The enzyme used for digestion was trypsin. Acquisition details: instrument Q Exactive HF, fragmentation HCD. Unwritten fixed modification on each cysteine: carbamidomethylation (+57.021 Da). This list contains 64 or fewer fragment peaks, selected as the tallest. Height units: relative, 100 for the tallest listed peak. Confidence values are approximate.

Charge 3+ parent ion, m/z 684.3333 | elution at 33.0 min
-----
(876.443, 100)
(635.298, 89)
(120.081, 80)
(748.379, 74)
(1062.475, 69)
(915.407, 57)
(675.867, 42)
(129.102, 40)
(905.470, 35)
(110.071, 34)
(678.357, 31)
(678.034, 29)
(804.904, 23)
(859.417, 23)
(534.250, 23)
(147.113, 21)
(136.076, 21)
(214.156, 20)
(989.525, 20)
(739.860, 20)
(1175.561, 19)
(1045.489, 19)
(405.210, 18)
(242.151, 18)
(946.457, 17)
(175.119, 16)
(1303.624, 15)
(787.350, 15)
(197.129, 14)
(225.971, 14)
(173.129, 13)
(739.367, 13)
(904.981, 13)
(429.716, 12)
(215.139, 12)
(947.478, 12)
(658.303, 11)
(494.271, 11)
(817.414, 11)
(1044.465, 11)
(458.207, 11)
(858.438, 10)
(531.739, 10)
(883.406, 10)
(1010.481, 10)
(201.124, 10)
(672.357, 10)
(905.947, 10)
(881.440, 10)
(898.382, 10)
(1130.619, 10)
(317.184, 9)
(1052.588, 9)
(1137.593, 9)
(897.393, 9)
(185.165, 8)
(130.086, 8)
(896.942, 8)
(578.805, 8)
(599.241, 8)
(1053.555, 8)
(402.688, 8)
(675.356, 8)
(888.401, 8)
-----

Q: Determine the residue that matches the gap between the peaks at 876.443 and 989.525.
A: The two peaks differ by 113.082; this matches leucine or isoleucine (L/I), residue mass 113.084.

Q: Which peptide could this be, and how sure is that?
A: KTSPDEEQFIQITETER
Confidence: high

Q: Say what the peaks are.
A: {"175.12": "y_1", "405.21": "y_3", "534.25": "y_4", "635.30": "y_5", "748.38": "y_6", "876.44": "y_7", "989.53": "y_8", "317.18": "b_3", "658.30": "b_6", "787.35": "b_7", "915.41": "b_8", "458.21": "b_8++", "1062.48": "b_9", "531.74": "b_9++", "1175.56": "b_10", "1303.62": "b_11", "858.44": "y_7-H2O", "859.42": "y_7-NH3", "429.72": "y_7-H2O++", "897.39": "b_8-H2O", "898.38": "b_8-NH3", "1044.47": "b_9-H2O", "197.13": "internal-IT-H2O", "214.16": "internal-IQ-CO", "215.14": "internal-IT", "242.15": "internal-IQ", "120.08": "imm. F"}

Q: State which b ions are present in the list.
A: b3, b6, b7, b8, b9, b10 and b11.

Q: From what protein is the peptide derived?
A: RNA helicase (SMAX5B_018603, A0A2U9CA09), residues 623 to 639; it is shared, with other genes numbering 3.

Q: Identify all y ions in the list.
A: y1, y3, y4, y5, y6, y7 and y8.

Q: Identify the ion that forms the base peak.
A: Identity of m/z 876.443: y_7 - the last 7 residues (QITETER), charge 1+.